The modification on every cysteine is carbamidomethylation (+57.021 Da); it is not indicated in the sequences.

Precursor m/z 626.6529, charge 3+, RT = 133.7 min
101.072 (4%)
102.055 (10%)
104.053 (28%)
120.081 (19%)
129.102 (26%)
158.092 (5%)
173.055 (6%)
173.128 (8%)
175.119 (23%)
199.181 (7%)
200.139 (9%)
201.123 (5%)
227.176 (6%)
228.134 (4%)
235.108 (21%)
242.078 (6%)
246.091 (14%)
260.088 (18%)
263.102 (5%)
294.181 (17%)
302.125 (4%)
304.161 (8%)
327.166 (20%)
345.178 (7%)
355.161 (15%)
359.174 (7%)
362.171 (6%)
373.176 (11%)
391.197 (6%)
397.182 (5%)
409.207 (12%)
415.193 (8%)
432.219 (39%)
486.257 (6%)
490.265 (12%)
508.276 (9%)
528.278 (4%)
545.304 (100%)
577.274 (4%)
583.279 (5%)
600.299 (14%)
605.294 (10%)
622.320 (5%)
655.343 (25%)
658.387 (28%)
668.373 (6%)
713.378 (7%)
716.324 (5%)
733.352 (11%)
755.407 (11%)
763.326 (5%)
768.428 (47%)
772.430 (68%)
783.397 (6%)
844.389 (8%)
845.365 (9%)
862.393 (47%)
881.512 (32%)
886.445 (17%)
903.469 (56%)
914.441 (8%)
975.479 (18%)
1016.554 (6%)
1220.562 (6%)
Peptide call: DFKVDQEIMNIIQER, 0.99
Modifications: none
Calculated mass: 1876.9353 Da
Precursor mass error: +0.8 ppm
Share of listed intensity explained: 65%
Bonds covered: 13 of 14
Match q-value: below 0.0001
Protein match: NADH dehydrogenase [ubiquinone] 1 beta subcomplex subunit 10 (Ndufb10, Q9DCS9)
Position in protein: 95-109
Protein's organism: Mus musculus
Neutral mass: 1876.937 Da
Order not fixed by the main ion series: D1-F2
Annotation:
545.304  y4
772.430  y6
903.469  y7
862.393  b7
432.219  y3
658.387  y5
104.053  immonium M
175.119  y1
235.108  a2
120.081  immonium F
975.479  b8
886.445  y7-NH3
246.091  int. MN
490.265  b4
733.352  b6
755.407  y6-NH3
102.055  immonium E
605.294  b5
845.365  b7-NH3
200.139  int. NI-CO
844.389  b7-H2O
415.193  y3-NH3
304.161  y2
359.174  int. IMN
199.181  int. II-CO
1016.554  y8
227.176  int. II
391.197  b3
1220.562  b10
158.092  y1-NH3
716.324  b6-NH3
263.102  b2
101.072  immonium Q
528.278  y4-NH3
228.134  int. NI
Likely interfering peptide: GDSLIIFVDFK, 2+, precursor 627.34. Ions: b2 173.055, b3 260.088, y2 294.181, y3 409.207, b5 486.257, y4 508.276, y5 655.343, y6 768.428, y7 881.512

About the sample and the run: Sampled organism(s): Mus musculus. Sample details: genotype: wild type; material: kidney; extract: integral membrane fraction (carbonate-extracted); time: adult. Proteins were subjected to digestion with trypsin.